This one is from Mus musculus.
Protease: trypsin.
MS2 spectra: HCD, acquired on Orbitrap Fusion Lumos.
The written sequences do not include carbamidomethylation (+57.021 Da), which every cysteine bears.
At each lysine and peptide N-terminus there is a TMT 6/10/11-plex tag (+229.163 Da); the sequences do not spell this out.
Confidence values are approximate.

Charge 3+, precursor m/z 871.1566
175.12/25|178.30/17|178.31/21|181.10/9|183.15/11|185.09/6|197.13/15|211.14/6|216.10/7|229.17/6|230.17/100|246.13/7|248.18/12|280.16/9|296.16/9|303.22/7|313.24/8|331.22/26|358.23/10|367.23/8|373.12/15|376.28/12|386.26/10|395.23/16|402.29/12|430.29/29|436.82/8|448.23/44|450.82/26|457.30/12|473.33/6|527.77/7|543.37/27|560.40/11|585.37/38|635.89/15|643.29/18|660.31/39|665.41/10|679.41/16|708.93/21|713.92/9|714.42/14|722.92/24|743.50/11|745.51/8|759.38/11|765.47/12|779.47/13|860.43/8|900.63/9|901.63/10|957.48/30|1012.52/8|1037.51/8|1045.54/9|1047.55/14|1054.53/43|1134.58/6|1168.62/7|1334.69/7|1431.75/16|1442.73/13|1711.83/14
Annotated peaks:
| m/z | ion |
|---|---|
| 175.12 | y1 +R |
| 448.23 | y3 +CL |
| 660.31 | y5 +PD |
| 759.38 | y6 +V |
| 860.43 | y7 +T |
| 957.48 | y8 +P |
| 1054.53 | y9 +P |
| 527.77 | y9++ |
| 1442.73 | y13 |
| 1711.83 | y16 +PGD |
| 331.22 | b1 +T |
| 430.29 | b2 +V |
| 543.37 | b3 +L |
| 900.63 | b4 +K |
| 450.82 | b4++ |
| 585.37 | b7++ +PGD |
| 635.89 | b8++ +T |
| 679.41 | b9++ +S |
| 722.92 | b10++ +S |
| 779.47 | b11++ +L |
| 643.29 | y5-NH3 |
| 1037.51 | y9-NH3 |
| 713.92 | b10-H2O++ |
| 303.22 | a1 |
| 402.29 | a2 |
| 183.15 | LP-CO internal |
| 197.13 | VP internal |
| 211.14 | LP internal |
| 296.16 | PPT internal |
| 373.12 | PDC internal |
| 395.23 | SLPP internal |
| 230.17 | tag ion |
| 714.42 | b10-H2O++ isotope |
First choice: TVLKPGDTSSLPPTVPDCLR 99%
Modifications: only the fixed ones
Elemental formula: C109[13C]8H197N27[15N]2O35S
Monoisotopic mass: 2610.4457 Da
Precursor error: +0.9 ppm
Matched intensity: 69%
Source protein: Ectonucleotide pyrophosphatase/phosphodiesterase family member 3 (Enpp3, Q6DYE8)
Protein's organism: Mus musculus
Termini: one end was not made by the enzyme
Residues the ladder does not order: P5-D7, P16-D17, C18-L19